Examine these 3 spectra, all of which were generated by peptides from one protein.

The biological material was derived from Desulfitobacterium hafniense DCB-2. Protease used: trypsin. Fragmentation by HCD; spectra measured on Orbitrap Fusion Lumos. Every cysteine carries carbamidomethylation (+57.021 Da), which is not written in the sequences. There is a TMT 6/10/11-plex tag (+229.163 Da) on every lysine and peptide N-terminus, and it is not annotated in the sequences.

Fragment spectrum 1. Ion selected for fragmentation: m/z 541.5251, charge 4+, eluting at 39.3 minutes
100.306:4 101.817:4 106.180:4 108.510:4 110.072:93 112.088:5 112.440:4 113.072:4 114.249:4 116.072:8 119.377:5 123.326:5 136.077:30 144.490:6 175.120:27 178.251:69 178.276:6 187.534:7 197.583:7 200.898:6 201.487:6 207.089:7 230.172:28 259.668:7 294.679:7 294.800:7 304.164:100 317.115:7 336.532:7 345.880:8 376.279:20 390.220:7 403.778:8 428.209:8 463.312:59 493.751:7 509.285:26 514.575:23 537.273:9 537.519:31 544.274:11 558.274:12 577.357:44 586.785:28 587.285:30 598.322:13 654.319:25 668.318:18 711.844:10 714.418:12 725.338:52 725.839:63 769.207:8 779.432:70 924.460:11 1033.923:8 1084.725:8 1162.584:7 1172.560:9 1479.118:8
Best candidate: NRDEQNEGYNHNSK
Probability: 99%
Ions assigned:
100.306 4 none
101.817 4 none
106.180 4 none
108.510 4 none
110.072 93 Imm-H
112.088 5 Imm-R-NH3
112.440 4 none
113.072 4 none
114.249 4 none
116.072 8 none
119.377 5 none
123.326 5 none
136.077 30 Imm-Y
144.490 6 none
175.120 27 none
178.251 69 none
178.276 6 none
187.534 7 none
197.583 7 none
200.898 6 none
201.487 6 none
207.089 7 none
230.172 28 whole tag
259.668 7 none
294.679 7 none
294.800 7 none
304.164 100 none
317.115 7 none
336.532 7 none
345.880 8 none
376.279 20 y1
390.220 7 none
403.778 8 none
428.209 8 none
463.312 59 y2
493.751 7 b6²⁺
509.285 26 none
514.575 23 none
537.273 9 parent-NH3⁴⁺
537.519 31 none
544.274 11 none
558.274 12 b7²⁺
577.357 44 y3
586.785 28 b8²⁺
587.285 30 b8²⁺ isotope
598.322 13 b3-NH3
654.319 25 none
668.318 18 b9²⁺
711.844 10 none
714.418 12 y4
725.338 52 b10²⁺
725.839 63 b10²⁺ isotope
769.207 8 none
779.432 70 none
924.460 11 none
1033.923 8 none
1084.725 8 none
1162.584 7 none
1172.560 9 b8
1479.118 8 none

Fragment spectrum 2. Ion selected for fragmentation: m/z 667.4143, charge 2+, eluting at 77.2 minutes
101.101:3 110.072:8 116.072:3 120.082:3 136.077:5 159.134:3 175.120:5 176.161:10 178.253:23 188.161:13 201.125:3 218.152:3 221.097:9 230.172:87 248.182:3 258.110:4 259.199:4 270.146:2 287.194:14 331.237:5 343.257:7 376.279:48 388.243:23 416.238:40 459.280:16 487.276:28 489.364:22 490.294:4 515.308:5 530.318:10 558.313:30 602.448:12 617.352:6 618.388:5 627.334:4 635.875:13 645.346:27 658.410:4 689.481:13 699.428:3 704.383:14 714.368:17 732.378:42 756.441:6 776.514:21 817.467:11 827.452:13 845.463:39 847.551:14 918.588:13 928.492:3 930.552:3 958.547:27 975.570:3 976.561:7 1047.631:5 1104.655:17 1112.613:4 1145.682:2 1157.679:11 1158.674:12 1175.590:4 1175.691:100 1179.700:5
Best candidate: GEAASSLLK
Probability: 99%
Ions assigned:
101.101 3 none
110.072 8 none
116.072 3 none
120.082 3 none
136.077 5 none
159.134 3 none
175.120 5 none
176.161 10 none
178.253 23 none
188.161 13 none
201.125 3 int. SL
218.152 3 none
221.097 9 none
230.172 87 whole tag
248.182 3 none
258.110 4 none
259.199 4 a1
270.146 2 none
287.194 14 b1
331.237 5 none
343.257 7 none
376.279 48 y1
388.243 23 a2
416.238 40 b2
459.280 16 a3
487.276 28 b3
489.364 22 y2
490.294 4 none
515.308 5 none
530.318 10 a4
558.313 30 b4
602.448 12 y3
617.352 6 a5
618.388 5 none
627.334 4 b5-H2O
635.875 13 none
645.346 27 b5
658.410 4 parent-H2O²⁺
689.481 13 y4
699.428 3 none
704.383 14 a6
714.368 17 b6-H2O
732.378 42 b6
756.441 6 none
776.514 21 y5
817.467 11 a7
827.452 13 b7-H2O
845.463 39 b7
847.551 14 y6
918.588 13 y7
928.492 3 none
930.552 3 a8
958.547 27 b8
975.570 3 none
976.561 7 none
1047.631 5 y8
1104.655 17 none
1112.613 4 none
1145.682 2 none
1157.679 11 none
1158.674 12 none
1175.590 4 none
1175.691 100 none
1179.700 5 none

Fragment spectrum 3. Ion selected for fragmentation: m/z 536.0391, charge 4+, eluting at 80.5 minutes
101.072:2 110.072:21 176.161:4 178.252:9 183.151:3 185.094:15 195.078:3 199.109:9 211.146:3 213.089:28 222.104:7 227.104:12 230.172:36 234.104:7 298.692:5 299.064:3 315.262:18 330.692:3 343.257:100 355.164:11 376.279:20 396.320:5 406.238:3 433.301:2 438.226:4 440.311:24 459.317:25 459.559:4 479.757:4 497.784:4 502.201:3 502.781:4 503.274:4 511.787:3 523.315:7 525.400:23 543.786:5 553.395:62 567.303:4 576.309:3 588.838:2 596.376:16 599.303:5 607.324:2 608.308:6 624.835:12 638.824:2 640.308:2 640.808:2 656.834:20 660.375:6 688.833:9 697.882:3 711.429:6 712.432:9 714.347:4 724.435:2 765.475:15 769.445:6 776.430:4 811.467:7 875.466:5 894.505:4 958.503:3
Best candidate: LPIPDPEQM[Oxidation]SQHM[Oxidation]K
Probability: 99%
Ions assigned:
101.072 2 Imm-Q
110.072 21 Imm-H
176.161 4 none
178.252 9 none
183.151 3 int. PI-CO
185.094 15 int. PD-CO
195.078 3 none
199.109 9 int. PE-CO
211.146 3 int. PI
213.089 28 int. PD
222.104 7 none
227.104 12 int. PE
230.172 36 whole tag
234.104 7 none
298.692 5 y3-CH4SO²⁺
299.064 3 none
315.262 18 a1
330.692 3 y3²⁺
343.257 100 b1
355.164 11 int. PEQ
376.279 20 y1
396.320 5 none
406.238 3 none
433.301 2 none
438.226 4 none
440.311 24 b2
459.317 25 y2-CH4SO
459.559 4 y9³⁺
479.757 4 none
497.784 4 none
502.201 3 int. PEQM[Oxidation]
502.781 4 none
503.274 4 none
511.787 3 none
523.315 7 y2
525.400 23 a3
543.786 5 none
553.395 62 b3
567.303 4 none
576.309 3 none
588.838 2 none
596.376 16 y3-CH4SO
599.303 5 none
607.324 2 none
608.308 6 y8-CH4SO²⁺
624.835 12 none
638.824 2 none
640.308 2 y8²⁺
640.808 2 y8²⁺ isotope
656.834 20 y9-CH4SO²⁺
660.375 6 y3
688.833 9 y9²⁺
697.882 3 none
711.429 6 none
712.432 9 none
714.347 4 none
724.435 2 y4-CH4SO
765.475 15 b5
769.445 6 none
776.430 4 none
811.467 7 y5-CH4SO
875.466 5 y5
894.505 4 none
958.503 3 y6-CH4SO

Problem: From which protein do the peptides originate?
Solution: Reductive dehalogenase (Dhaf_0711, B8FVY9).

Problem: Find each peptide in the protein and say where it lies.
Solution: NRDEQNEGYNHNSK (8-21), LPIPDPEQMSQHMK (184-197), GEAASSLLK (447-455).

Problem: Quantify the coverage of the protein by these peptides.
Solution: Covered residues: 37/488 (8%).